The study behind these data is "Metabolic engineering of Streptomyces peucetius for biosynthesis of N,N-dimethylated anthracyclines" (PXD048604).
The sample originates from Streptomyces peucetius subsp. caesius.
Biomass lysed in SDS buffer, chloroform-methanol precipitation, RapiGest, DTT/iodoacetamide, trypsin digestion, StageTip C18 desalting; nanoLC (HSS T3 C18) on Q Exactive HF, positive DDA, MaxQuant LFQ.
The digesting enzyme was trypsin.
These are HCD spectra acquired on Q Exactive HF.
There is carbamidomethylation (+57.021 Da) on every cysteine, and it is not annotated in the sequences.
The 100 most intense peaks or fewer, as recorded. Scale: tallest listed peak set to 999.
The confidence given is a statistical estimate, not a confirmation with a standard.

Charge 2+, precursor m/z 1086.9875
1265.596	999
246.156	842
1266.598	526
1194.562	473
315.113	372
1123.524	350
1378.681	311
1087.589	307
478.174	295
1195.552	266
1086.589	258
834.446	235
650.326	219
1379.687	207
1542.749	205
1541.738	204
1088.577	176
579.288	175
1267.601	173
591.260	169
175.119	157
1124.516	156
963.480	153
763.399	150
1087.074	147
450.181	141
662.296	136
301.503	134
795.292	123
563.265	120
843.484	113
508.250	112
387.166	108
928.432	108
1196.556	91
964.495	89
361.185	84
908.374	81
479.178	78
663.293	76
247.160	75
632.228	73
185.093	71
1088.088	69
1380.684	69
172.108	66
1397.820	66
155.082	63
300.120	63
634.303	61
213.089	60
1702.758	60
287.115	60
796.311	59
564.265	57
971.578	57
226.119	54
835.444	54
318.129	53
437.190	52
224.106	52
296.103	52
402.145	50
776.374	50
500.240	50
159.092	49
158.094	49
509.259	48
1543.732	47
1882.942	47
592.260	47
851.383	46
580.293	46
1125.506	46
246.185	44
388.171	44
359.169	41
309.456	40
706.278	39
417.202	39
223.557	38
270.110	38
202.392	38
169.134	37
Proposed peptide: TTDPGCYIAACEALAAFDAR
Conf.: 0.99
Mods: only the fixed ones | Mass error: -0.5 ppm | Cleavages seen: 16 of 19 | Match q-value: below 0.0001
Labelled peaks: 175.119: y_1 | 246.156: y_2 | 361.185: y_3 | 508.250: y_4 | 579.288: y_5 | 650.326: y_6 | 763.399: y_7 | 834.446: y_8 | 963.480: y_9 | 1123.524: y_10 | 1194.562: y_11 | 1265.596: y_12 | 1378.681: y_13 | 1541.738: y_14 | 851.383: y_15++ | 928.432: y_17++ | 318.129: b_3 | 632.228: b_6 | 795.292: b_7 | 908.374: b_8 | 158.094: y_1-NH3 | 185.093: b_2-H2O | 300.120: b_3-H2O | 155.082: internal PG | 213.089: internal DP | 270.110: internal DPG | 315.113: internal PGC | 478.174: internal PGCY | 591.260: internal PGCYI | 662.296: internal PGCYIA | 247.160: y_2 13C | 479.178: internal PGCY 13C | 580.293: y_5 13C | 592.260: internal PGCYI 13C | 663.293: internal PGCYIA 13C | 835.444: y_8 13C | 1266.598: y_12 13C | 1267.601: y_12 13C2 | 1379.687: y_13 13C | 1380.684: y_13 13C2 | 1542.749: y_14 13C